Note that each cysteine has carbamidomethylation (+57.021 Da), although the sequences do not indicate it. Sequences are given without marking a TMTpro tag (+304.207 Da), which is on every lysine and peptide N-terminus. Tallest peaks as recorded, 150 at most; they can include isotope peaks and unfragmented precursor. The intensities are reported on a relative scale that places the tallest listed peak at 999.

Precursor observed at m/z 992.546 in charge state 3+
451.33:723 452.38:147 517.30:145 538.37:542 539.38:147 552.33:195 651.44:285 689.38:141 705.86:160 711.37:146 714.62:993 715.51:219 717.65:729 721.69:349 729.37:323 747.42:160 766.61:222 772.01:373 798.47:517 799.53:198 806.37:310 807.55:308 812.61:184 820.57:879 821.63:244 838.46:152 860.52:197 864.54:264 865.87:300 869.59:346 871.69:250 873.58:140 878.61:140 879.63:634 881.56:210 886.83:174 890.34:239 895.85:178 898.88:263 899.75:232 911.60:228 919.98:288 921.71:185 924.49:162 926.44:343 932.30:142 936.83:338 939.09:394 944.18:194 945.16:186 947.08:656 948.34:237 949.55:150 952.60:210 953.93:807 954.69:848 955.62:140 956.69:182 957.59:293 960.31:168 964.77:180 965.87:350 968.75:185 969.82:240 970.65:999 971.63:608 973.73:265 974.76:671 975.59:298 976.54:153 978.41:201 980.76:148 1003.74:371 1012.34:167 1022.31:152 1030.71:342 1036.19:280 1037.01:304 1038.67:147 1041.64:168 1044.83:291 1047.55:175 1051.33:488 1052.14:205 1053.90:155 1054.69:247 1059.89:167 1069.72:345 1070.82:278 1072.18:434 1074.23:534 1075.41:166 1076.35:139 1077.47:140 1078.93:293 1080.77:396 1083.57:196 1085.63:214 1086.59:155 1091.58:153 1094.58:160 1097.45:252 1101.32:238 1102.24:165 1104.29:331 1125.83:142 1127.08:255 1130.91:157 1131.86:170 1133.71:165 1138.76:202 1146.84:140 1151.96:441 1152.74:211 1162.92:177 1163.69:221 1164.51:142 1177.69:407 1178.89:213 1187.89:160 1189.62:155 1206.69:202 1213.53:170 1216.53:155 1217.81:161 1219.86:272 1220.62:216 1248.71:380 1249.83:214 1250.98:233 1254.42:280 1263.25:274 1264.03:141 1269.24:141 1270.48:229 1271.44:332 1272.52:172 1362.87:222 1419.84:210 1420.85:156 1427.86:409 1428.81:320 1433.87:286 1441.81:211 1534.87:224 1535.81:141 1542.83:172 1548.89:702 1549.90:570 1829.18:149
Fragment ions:
m/z 451.33: y1+ +K
m/z 538.37: y2+ +S
m/z 651.44: y3+ +L
m/z 798.47: y4+ +M[Oxidation]
m/z 869.59: y5+ +A
m/z 970.65: y6+ +T
m/z 1069.72: y7+ +V
m/z 1427.86: y10+ +PNF
m/z 714.62: y10++
m/z 1542.83: y11+ +D
m/z 772.01: y11++
m/z 864.54: y13++ +NA
m/z 973.73: y15++ +FA
m/z 517.30: b2+ +LV
m/z 689.38: b4+ +AT
m/z 820.57: b5+ +M
m/z 1177.69: b8+ +PLF
m/z 1248.71: b9+ +A
m/z 1362.87: b10+ +N
m/z 1433.87: b11+ +A
m/z 717.65: b11++
m/z 1548.89: b12+ +D
m/z 953.93: b15++ +PNF
m/z 1003.74: b16++ +V
m/z 1219.86: b20++
m/z 1263.25: b21++ +S
m/z 952.60: y6-H2O+
m/z 1080.77: b18-H2O++
m/z 452.38: y1+ iso1
m/z 539.38: y2+ iso1
m/z 799.53: y4+ iso1
m/z 821.63: b5+ iso1
m/z 971.63: y6+ iso1
m/z 1070.82: y7+ iso1
m/z 1249.83: b9+ iso1
m/z 1428.81: y10+ iso1
m/z 1549.90: b12+ iso1
Interpretation: LVATMPLFANADPNFVTAM[Oxidation]LSK (99%)
Mods: oxidation on M19; Formula: C123[13C]14H221N27[15N]4O37S2; Monoisotopic mass: 2974.6157 Da; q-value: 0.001; Source protein: Potassium/sodium hyperpolarization-activated cyclic nucleotide-gated channel 1 (HCN1, O60741); Organism: Homo sapiens; Observed mass: 2974.616 Da

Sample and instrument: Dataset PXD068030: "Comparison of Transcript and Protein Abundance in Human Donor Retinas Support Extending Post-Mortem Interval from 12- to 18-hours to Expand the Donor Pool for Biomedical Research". organism=Homo sapiens. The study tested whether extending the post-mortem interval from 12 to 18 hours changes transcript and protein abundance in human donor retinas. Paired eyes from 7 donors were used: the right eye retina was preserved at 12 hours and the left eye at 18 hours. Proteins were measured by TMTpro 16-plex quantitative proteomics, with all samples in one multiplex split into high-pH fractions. Experimental condition: material: retina (macular punch inferior to fovea); mixed in multiplex: post-mortem interval 12 h and 18 h, 7 donors; fraction: high pH fraction 40% acetonitrile. The proteins underwent trypsin digestion. Acquisition: CID on Orbitrap Eclipse. Expect fragment mass errors of up to 0.5 m/z.